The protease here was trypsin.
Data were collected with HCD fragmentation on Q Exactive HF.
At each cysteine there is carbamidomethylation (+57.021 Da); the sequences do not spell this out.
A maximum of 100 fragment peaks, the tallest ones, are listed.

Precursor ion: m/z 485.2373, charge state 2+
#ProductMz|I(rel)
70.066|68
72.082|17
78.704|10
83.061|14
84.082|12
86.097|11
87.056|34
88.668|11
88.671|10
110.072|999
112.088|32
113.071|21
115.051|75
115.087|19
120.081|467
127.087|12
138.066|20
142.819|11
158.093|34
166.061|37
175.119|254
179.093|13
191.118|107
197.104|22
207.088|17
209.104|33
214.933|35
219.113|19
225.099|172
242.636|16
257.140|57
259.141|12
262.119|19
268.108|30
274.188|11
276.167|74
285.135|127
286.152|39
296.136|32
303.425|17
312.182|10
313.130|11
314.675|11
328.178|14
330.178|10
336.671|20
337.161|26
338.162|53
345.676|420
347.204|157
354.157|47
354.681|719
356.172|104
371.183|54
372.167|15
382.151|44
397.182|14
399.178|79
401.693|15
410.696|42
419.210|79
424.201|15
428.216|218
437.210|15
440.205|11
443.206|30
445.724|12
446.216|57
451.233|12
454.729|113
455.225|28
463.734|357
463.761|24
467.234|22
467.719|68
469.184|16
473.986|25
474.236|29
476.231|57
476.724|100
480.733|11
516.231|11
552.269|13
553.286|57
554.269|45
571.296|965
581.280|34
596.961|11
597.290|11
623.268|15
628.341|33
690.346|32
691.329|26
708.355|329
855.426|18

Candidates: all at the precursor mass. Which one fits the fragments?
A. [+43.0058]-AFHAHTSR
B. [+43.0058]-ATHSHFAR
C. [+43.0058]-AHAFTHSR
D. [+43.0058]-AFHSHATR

Final answer: D, [+43.0058]-AFHSHATR.

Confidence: 0.90
Fragment assignments: y1 (175.119), y2 (276.167), y3 (347.204), y4^2+ (242.636), y5 (571.296), y5^2+ (286.152), y6 (708.355), y6^2+ (354.681), y7 (855.426), y7^2+ (428.216), b1 (115.051), b2 (262.119), b3 (399.178), b5 (623.268), y1-17 (158.093), y2-17 (259.141), y3-17 (330.178), y4-17 (467.234), y5-18 (553.286), y5-17 (554.269), y6-18 (690.346), y6-17 (691.329), y6-18^2+ (345.676), y7-18^2+ (419.210), a1 (87.056), a3 (371.183), p-18^2+ (476.231), p-17^2+ (476.724), internal-HS-28 (197.104), internal-HS-18 (207.088), internal-HA (209.104), internal-HS (225.099), internal-FH-28 (257.140), internal-FH (285.135), internal-SHA (296.136), internal-FHS-18 (354.157), internal-FHS (372.167), internal-SHAT (397.182), immonium H (110.072), immonium R-17 (112.088), immonium F (120.081)